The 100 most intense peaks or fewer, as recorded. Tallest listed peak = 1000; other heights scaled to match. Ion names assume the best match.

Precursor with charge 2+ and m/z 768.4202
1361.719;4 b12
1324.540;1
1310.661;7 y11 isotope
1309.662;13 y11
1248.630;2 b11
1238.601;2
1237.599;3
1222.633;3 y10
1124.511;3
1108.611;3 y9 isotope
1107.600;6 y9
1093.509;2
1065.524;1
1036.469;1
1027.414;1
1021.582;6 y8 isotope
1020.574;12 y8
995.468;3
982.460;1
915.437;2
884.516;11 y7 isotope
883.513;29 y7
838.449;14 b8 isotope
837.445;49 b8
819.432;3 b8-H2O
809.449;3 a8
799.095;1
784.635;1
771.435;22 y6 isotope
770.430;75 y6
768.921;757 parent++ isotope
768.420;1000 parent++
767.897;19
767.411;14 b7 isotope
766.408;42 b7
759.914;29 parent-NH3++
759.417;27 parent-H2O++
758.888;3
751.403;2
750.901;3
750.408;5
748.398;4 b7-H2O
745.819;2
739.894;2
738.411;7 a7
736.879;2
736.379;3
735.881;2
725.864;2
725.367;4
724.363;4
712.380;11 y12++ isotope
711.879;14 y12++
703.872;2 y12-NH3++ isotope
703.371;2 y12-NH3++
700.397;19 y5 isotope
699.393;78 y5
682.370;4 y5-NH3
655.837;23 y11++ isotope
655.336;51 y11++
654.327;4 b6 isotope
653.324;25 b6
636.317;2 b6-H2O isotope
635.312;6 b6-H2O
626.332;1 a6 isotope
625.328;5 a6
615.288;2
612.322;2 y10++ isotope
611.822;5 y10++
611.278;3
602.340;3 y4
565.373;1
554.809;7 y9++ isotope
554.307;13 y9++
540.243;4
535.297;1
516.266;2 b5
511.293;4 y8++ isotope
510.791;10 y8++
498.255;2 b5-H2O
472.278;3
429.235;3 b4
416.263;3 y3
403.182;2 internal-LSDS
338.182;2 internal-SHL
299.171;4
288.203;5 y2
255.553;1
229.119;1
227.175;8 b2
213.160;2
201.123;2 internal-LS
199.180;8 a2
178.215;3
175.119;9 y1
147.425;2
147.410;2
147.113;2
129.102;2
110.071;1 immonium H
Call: ILSDSHLAPWQLR
How sure: 0.99
Intensity explained: 96%
Cleavages seen: 12 of 12

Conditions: Recorded for this sample: run type: standard. Fragmentation by HCD. Material: synthetic peptides.